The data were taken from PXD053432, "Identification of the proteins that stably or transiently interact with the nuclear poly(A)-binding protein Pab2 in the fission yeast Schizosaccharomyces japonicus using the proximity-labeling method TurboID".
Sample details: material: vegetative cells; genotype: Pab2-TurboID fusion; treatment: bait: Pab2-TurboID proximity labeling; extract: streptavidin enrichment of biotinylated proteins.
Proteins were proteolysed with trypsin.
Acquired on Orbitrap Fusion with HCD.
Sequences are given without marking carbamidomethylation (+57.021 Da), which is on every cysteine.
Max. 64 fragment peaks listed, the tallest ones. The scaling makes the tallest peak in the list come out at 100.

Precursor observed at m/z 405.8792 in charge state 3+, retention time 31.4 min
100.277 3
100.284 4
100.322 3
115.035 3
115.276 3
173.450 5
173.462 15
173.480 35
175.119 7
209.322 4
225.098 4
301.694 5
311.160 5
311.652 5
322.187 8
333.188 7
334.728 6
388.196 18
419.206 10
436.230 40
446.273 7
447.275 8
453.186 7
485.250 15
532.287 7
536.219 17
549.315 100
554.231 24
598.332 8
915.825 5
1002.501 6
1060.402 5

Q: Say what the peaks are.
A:
175.12  y1 +R
322.19  y2 +F
436.23  y3 +N
549.32  y4 +L
453.19  b4
554.23  b5 +T
419.21  y3-NH3
532.29  y4-NH3
536.22  b5-H2O
225.10  internal SH

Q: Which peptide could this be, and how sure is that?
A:
  NSHNTILNFR	0.99